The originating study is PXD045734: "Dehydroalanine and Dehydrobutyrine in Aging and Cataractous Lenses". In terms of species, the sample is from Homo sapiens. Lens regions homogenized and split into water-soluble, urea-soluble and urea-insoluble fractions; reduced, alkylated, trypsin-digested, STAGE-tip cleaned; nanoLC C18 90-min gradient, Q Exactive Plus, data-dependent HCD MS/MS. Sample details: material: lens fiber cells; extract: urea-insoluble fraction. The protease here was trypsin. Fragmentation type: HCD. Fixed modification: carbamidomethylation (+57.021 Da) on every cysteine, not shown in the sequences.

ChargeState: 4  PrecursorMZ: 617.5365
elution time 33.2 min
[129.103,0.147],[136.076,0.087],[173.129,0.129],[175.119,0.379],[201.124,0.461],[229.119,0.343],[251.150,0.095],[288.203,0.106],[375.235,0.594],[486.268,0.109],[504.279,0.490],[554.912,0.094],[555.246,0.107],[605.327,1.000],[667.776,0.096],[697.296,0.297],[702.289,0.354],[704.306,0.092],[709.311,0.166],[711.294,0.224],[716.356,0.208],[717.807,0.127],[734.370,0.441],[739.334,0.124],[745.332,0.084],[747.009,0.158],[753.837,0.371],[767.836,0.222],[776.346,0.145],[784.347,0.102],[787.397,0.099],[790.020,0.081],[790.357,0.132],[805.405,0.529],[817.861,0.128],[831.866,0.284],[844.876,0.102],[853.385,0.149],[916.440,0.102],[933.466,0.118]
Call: unassigned
Observed mass: 2466.117 Da